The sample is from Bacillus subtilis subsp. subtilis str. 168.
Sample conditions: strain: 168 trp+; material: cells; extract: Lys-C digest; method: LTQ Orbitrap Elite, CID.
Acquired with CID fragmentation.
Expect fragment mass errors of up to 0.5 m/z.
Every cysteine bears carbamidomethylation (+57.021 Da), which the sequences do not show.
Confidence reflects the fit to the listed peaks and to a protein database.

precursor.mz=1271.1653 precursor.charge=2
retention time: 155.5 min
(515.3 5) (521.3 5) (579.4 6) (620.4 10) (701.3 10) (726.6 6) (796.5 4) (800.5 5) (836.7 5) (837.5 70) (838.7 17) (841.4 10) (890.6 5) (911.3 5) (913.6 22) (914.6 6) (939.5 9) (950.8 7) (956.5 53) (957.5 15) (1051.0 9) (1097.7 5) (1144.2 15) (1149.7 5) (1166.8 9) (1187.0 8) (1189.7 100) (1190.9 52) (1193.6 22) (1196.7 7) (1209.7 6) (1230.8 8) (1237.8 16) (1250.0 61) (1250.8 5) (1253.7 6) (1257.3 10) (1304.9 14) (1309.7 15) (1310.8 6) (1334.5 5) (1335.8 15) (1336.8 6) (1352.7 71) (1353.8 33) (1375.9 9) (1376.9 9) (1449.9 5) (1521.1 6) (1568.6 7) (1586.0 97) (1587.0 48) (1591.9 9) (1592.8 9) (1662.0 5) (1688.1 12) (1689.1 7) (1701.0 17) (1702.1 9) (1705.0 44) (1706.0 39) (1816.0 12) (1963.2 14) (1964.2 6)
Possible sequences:
- (carb)-IVWHFDDPLADPAAIPLYFVAK [leaning, 80%]
Observed mass: 2540.316 Da
Peak assignments:
* 1189.7 = y(11)
* 1586.0 = y(15)
* 1352.7 = b(11)
* 837.5 = y(7)
* 956.5 = b(7)
* 1190.9 = y(11) isotope
* 1587.0 = y(15) isotope
* 1705.0 = b(15)
* 1706.0 = b(15) isotope
* 1353.8 = b(11) isotope
* 1193.6 = y(21)++
* 838.7 = y(7) isotope
* 1701.0 = y(16)
* 1237.8 = b(10)
* 957.5 = b(7) isotope
* 1304.9 = y(12)
* 1963.2 = y(18)
* 1816.0 = y(17)
* 841.4 = b(6)
* 1375.9 = y(13)
* 1702.1 = y(16) isotope
* 1166.8 = b(9)
* 1376.9 = y(13) isotope
* 1051.0 = y(19)++
* 939.5 = b(7)-NH3
* 1592.8 = b(14) isotope
* 1591.9 = b(14)
* 950.8 = y(8)
* 726.6 = b(5)
* 579.4 = b(4)
* 1964.2 = y(18) isotope
* 1209.7 = a(10)
* 1449.9 = b(12)
* 1149.7 = b(9)-NH3
* 796.5 = b(14)++